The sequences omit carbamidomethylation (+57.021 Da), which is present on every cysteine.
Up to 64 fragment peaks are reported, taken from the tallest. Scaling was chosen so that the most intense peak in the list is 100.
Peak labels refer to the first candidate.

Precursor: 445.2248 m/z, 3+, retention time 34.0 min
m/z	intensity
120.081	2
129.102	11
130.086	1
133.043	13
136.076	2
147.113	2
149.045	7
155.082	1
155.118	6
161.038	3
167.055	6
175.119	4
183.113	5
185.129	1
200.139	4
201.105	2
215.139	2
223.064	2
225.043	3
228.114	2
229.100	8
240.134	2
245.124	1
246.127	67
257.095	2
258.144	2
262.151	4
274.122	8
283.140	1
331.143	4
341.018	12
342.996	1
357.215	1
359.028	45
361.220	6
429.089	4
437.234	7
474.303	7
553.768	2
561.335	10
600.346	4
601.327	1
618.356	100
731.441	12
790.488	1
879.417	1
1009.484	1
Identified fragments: {"Imm-C(cam)": 133.043, "y1-H2O": 129.102, "a2": 200.139, "y1": 147.113, "y10^2": 553.768, "y1-NH3": 130.086, "y9": 1009.484}
First choice: NLPGLTMCKGDK (90%)
PTMs: only the fixed ones
Calculated mass: 1332.6530 Da
Share of listed intensity explained: 8%
Backbone bonds with an ion: 3 of 11
From protein: Hephaestin (cp, A0A8C4EIT7)
Order taken from the database: N1-L2, G4-D11

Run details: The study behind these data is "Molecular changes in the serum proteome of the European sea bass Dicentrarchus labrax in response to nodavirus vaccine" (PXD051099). Sample organism: Dicentrarchus labrax. The study characterises the serum proteome of European sea bass by shotgun proteomics and compares serum from fish vaccinated against red-spotted grouper nervous necrosis nodavirus (RGNNV) with serum from unvaccinated fish. Proteolysis: trypsin. Data were collected on Orbitrap Exploris 480.